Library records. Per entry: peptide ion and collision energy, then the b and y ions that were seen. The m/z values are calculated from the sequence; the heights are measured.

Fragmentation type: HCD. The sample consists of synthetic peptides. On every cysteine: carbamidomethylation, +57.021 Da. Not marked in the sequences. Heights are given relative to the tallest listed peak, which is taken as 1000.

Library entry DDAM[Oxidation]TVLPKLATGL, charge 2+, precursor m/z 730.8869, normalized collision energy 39
[
132.102;242 "y1",
189.123;321 "y2",
231.061;838 "b2",
290.171;223 "y3",
302.098;1000 "b3",
350.224;26 "y7^2+",
361.208;43 "y4",
449.134;268 "b4",
474.292;67 "y5",
550.181;123 "b5",
602.387;143 "y6",
649.250;32 "b6",
699.440;807 "y7",
812.524;222 "y8",
911.592;24 "y9",
1012.640;31 "y10"
]

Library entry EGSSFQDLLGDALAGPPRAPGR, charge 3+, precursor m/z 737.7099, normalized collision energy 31
[
165.100;16 "y3^2+",
175.119;90 "y1",
187.071;41 "b2",
274.103;36 "b3",
361.135;20 "b4",
375.722;34 "y7^2+",
404.233;92 "y8^2+",
439.751;55 "y9^2+",
496.293;52 "y10^2+",
508.204;14 "b5",
531.812;316 "y11^2+",
589.325;110 "y12^2+",
617.836;1000 "y13^2+",
674.378;743 "y14^2+",
730.920;473 "y15^2+",
788.434;849 "y16^2+",
807.458;24 "y8",
852.463;557 "y17^2+",
925.997;247 "y18^2+",
969.513;135 "y19^2+"
]

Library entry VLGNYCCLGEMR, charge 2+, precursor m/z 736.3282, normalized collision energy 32
[
175.119;248 "y1",
213.160;243 "b2",
270.181;146 "b3",
306.159;225 "y2",
384.224;118 "b4",
492.223;315 "y4",
544.720;82 "y8^2+",
605.308;179 "y5",
765.338;418 "y6",
925.369;870 "y7",
1088.432;469 "y8",
1202.475;120 "y9",
1259.497;1000 "y10"
]

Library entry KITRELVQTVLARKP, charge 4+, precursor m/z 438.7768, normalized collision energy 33
[
116.071;593 "y1",
242.186;51 "b2",
292.698;111 "y5^2+",
371.235;146 "b6^2+",
420.769;286 "b7^2+",
471.304;515 "y4",
484.798;159 "b8^2+",
535.322;58 "b9^2+",
584.388;1000 "y5",
683.456;142 "y6",
741.462;68 "b6",
784.504;69 "y7",
840.530;124 "b7",
968.589;71 "b8"
]

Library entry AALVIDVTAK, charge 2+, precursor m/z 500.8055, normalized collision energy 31
[
143.081;165 "b2",
147.113;40 "y1",
218.150;60 "y2",
256.166;407 "b3",
319.198;141 "y3",
323.692;7 "y6^2+",
355.234;64 "b4",
373.226;17 "y7^2+",
418.266;143 "y4",
429.768;6 "y8^2+",
533.293;240 "y5",
646.377;1000 "y6",
745.445;637 "y7",
858.529;245 "y8",
929.567;35 "y9"
]

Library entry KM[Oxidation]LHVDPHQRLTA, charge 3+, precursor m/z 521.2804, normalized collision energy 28
[
191.103;14 "y2",
276.138;6 "b2",
363.206;79 "y6^2+",
370.692;35 "b6^2+",
411.733;1000 "y7^2+",
460.288;6 "y4",
526.281;7 "b4",
587.310;12 "y10^2+",
588.346;65 "y5",
625.349;8 "b5",
643.852;18 "y11^2+",
686.369;21 "b11^2+",
717.370;35 "y12^2+",
725.405;22 "y6",
736.893;83 "b12^2+",
740.376;325 "b6",
822.458;36 "y7"
]

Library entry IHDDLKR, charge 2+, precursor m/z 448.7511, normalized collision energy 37
[
175.119;500 "y1",
251.150;304 "b2",
303.214;27 "y2",
392.209;963 "y6^2+",
416.298;353 "y3",
481.204;36 "b4",
531.325;333 "y4",
646.352;1000 "y5",
783.411;130 "y6"
]

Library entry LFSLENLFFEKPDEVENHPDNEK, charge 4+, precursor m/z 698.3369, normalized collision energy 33
[
147.113;378 "y1",
261.160;920 "b2",
348.192;235 "b3",
390.198;226 "y3",
427.194;158 "y7^2+",
491.715;66 "y8^2+",
505.225;49 "y4",
541.249;78 "y9^2+",
602.278;1000 "y5",
658.634;74 "y16^3+",
684.864;80 "b11^2+",
704.361;121 "b6",
711.810;438 "y12^2+",
734.343;193 "y18^3+",
739.337;133 "y6",
775.858;221 "y13^2+",
777.357;168 "y19^3+",
840.379;219 "y14^2+",
844.063;270 "y21^3+",
853.380;176 "y7",
913.913;382 "y15^2+",
982.422;121 "y8",
987.447;643 "y16^2+",
1043.990;149 "y17^2+",
1101.011;180 "y18^2+",
1422.613;338 "y12"
]